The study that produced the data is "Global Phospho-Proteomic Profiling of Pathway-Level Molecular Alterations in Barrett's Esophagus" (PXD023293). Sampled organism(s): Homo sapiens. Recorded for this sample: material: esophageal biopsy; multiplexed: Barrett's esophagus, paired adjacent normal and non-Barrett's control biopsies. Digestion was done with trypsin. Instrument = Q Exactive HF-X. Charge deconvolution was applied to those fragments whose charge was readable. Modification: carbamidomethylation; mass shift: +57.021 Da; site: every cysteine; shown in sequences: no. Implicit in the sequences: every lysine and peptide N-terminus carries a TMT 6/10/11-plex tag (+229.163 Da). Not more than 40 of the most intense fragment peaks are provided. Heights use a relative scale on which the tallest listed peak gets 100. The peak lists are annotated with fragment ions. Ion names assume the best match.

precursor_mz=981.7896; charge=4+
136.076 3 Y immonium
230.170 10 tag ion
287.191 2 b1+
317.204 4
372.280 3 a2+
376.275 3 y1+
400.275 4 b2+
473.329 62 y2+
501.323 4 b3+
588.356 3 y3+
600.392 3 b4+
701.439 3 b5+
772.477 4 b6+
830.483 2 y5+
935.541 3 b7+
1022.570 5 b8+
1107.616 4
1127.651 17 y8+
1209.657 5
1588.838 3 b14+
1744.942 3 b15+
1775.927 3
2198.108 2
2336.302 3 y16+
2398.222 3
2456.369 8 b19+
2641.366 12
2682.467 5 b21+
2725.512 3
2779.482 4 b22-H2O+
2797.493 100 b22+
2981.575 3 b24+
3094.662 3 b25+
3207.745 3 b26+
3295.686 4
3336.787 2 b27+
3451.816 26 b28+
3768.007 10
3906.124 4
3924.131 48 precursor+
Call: GITVTAYSPLGSPDRPWAKPEDPSLLEDPK - 99%
Modifications: only the fixed ones | Formula: C170[13C]12H286N39[15N]3O53 | Monoisotopic mass: 3923.1289 Da | Mass error: +0.1 ppm | Explained intensity: 86% | Cleavages seen: 19 of 29 | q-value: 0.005 | Neutral mass: 3923.129 Da | Residues whose order the peaks leave open: P9-D14, P16-K19, P20-E21, P23-S24